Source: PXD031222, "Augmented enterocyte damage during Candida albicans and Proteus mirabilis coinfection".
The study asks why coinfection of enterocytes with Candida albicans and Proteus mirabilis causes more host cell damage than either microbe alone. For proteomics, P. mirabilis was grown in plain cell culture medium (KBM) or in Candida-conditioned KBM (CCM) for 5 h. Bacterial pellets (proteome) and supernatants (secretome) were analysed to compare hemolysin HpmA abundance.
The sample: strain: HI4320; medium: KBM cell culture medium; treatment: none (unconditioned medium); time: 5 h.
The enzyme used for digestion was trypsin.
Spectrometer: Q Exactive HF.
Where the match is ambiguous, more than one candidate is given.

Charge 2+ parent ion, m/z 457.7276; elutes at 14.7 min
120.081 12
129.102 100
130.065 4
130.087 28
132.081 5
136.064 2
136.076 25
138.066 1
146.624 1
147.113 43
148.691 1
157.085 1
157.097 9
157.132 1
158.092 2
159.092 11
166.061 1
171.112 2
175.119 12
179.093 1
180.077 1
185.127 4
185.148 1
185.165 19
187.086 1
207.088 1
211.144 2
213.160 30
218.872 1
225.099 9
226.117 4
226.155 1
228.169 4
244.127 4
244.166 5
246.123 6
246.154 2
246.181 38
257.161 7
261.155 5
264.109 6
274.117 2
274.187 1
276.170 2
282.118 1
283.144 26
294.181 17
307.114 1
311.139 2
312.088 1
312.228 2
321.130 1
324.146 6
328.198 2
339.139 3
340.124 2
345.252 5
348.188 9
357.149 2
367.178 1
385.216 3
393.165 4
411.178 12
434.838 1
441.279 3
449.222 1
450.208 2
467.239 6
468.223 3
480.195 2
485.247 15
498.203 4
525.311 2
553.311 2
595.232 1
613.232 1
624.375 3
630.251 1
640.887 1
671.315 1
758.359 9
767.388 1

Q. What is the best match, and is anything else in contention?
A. GVSWHSNK (secure, 99%)

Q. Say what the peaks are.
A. 147.11 -> y1 +K; 261.16 -> y2 +N; 348.19 -> y3 +S; 485.25 -> y4 +H; 758.36 -> y6 +SW; 157.10 -> b2 +GV; 244.13 -> b3 +S; 130.09 -> y1-NH3; 467.24 -> y4-H2O; 468.22 -> y4-NH3; 226.12 -> b3-H2O; 129.10 -> a2; 207.09 -> internal-HS-H2O; 225.10 -> internal-HS; 246.12 -> internal-SW-CO; 274.12 -> internal-SW; 321.13 -> internal-HSN-H2O; 324.15 -> internal-WH; 339.14 -> internal-HSN; 393.17 -> internal-SWH-H2O; 411.18 -> internal-SWH; 159.09 -> W immonium